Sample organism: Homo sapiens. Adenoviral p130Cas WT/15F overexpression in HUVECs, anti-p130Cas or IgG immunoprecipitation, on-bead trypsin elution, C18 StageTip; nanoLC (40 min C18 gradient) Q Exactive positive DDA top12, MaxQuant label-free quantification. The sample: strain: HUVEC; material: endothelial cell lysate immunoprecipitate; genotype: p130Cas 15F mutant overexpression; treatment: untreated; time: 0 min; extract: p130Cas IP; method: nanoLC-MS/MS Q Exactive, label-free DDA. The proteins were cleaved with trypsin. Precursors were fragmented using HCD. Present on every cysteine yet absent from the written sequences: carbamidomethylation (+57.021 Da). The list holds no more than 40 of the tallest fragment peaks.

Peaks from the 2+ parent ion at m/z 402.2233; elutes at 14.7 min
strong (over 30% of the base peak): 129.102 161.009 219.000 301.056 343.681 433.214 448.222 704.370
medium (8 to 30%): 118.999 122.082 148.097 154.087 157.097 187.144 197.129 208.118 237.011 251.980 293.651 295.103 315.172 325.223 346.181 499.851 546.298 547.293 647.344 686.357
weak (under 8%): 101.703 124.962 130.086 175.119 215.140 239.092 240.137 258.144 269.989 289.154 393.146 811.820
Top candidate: VGTISGNR
Posterior probability: 99%
Competing matches: n/a
Modifications: none | Calculated mass: 802.4297 Da | Mass error: +2.9 ppm | Share of listed intensity explained: 48% | Backbone bonds with an ion: 6 of 7 | Measured neutral mass: 802.432 Da
Explained peaks:
  129.102 a2
  157.097 b2
  175.119 y1
  187.144 TI-CO internal
  197.129 TI-H2O internal
  215.140 TI internal
  240.137 b3-H2O
  258.144 b3
  315.172 y6-H2O^2
  343.681 y7-H2O^2
  346.181 y3
  433.214 y4
  546.298 y5
  647.344 y6
  686.357 y7-H2O
  704.370 y7